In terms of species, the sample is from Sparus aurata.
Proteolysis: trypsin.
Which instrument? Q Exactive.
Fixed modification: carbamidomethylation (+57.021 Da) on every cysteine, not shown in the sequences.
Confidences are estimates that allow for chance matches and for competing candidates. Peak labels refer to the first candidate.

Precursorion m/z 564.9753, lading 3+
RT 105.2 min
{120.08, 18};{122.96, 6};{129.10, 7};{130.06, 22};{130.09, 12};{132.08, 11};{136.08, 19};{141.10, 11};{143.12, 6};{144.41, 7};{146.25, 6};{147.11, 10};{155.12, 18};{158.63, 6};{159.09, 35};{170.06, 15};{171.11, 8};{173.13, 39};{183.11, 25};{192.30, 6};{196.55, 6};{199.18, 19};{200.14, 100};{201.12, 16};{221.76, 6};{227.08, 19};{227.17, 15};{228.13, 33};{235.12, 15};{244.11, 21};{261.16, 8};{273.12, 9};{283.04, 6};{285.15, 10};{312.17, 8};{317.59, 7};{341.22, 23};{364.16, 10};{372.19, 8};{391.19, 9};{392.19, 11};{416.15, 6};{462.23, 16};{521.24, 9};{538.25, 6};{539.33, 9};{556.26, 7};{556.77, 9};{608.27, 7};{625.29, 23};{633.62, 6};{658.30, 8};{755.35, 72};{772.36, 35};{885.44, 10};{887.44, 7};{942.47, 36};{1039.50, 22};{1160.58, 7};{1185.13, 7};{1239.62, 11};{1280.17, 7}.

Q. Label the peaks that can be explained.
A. y1 at 147.11; y2 at 261.16; y3 at 392.19; y4 at 521.24; y5 at 658.30; y6 at 755.35; y9 at 1039.50; y11 at 1239.62; b2 at 228.13; b3 at 341.22; y1-H2O at 129.10; y1-NH3 at 130.09; a2 at 200.14; int(IGN) at 285.15; int(PHE) at 364.16; int(SIGN) at 372.19

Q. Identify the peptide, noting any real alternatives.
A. NLLLSIGNLPHEMNK [99%]

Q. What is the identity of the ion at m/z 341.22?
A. m/z 341.22 represents b3, namely the first 3 residues (NLL), charge 1+.

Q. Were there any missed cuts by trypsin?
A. Zero.